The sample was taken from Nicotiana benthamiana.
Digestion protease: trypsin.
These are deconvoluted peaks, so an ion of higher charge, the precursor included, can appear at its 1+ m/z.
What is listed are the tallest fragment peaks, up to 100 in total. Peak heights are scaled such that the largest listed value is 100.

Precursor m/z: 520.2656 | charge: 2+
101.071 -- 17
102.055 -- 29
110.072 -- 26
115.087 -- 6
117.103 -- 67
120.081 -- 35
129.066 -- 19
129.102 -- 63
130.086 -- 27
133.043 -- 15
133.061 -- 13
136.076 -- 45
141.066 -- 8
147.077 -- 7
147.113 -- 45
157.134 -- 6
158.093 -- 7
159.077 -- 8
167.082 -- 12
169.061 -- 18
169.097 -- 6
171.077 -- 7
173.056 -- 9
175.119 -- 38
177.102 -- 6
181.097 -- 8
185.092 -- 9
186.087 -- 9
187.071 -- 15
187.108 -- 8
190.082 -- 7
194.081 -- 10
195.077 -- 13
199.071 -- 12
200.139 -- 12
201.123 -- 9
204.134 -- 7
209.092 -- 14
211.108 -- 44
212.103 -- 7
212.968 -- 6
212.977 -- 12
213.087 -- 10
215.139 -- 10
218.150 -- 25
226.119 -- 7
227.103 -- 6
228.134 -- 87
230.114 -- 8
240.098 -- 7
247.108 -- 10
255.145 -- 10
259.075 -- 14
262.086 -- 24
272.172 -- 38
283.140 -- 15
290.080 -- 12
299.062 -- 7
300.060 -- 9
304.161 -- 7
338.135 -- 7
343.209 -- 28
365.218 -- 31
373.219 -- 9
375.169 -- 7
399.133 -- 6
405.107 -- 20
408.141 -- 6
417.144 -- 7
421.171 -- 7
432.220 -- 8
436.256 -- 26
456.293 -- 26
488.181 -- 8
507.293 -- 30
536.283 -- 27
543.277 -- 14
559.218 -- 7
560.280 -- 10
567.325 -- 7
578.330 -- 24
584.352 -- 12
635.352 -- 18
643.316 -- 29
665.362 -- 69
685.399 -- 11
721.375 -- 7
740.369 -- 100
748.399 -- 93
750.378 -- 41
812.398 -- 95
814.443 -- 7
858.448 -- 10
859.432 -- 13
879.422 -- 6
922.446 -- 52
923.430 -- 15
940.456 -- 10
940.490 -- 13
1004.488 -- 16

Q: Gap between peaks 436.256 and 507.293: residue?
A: The separation is 71.037, consistent with alanine (A) at residue mass 71.037.

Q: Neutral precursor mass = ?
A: 1038.517 Da, from (m/z − 1.00728) × 2.

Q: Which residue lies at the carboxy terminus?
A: Lysine, i.e. K.

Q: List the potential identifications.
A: VQM(ox)SAAAFAK (99%)

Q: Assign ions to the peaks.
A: 101.071 -> imm. Q | 120.081 -> imm. F | 129.102 -> y1-H2O | 130.086 -> y1-NH3 | 147.113 -> y1 | 200.139 -> a2 | 201.123 -> y2-NH3 | 211.108 -> b2-NH3 | 212.103 -> int SAA-H2O | 218.150 -> y2 | 228.134 -> b2 | 230.114 -> int SAA | 365.218 -> y3 | 375.169 -> b3 | 436.256 -> y4 | 507.293 -> y5 | 578.330 -> y6 | 665.362 -> y7 | 748.399 -> y8-CH4SO | 812.398 -> y8 | 922.446 -> y9-H2O | 923.430 -> y9-NH3 | 940.456 -> y9

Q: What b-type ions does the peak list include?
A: b2 and b3.

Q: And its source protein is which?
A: Inositol hexakisphosphate and diphosphoinositol-pentakisphosphate kinase (LOC104242605, A0A1U7XVE5, Nicotiana sylvestris), residues 588 to 597; the same sequence is also encoded elsewhere (other genes: 4).

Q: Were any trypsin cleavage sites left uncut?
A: None were missed.

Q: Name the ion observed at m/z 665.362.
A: m/z 665.362 is identified as y7, representing the last 7 residues (SAAAFAK), charge 1+.